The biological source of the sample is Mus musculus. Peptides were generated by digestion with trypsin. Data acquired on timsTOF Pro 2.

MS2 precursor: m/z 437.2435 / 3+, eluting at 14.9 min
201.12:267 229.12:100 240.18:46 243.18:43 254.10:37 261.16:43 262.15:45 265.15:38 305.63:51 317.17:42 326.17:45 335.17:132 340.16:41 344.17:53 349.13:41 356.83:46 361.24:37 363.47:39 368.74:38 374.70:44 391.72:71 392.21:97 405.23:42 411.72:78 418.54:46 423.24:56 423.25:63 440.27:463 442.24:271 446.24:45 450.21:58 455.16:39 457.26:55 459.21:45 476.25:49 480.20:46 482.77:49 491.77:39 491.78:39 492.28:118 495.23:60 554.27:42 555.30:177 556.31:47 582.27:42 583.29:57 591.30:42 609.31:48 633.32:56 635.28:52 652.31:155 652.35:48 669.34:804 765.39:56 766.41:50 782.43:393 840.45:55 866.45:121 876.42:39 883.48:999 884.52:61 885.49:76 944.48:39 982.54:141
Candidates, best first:
  DIVVTINDHKR [99%]
Intensity explained: 65%; Backbone bonds with an ion: 7 of 10; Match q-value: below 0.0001
Explained peaks:
| m/z | ion |
|---|---|
| 201.12 | a2 |
| 229.12 | b2 |
| 326.17 | y5-H2O++ |
| 335.17 | y5++ |
| 391.72 | y6++ |
| 440.27 | y3 |
| 442.24 | y7++ |
| 482.77 | y8-H2O++ |
| 491.77 | y8++ |
| 495.23 | internal NDHK |
| 555.30 | y4 |
| 652.31 | y5-NH3 |
| 669.34 | y5 |
| 765.39 | y6-NH3 |
| 782.43 | y6 |
| 866.45 | y7-NH3 |
| 883.48 | y7 |
| 982.54 | y8 |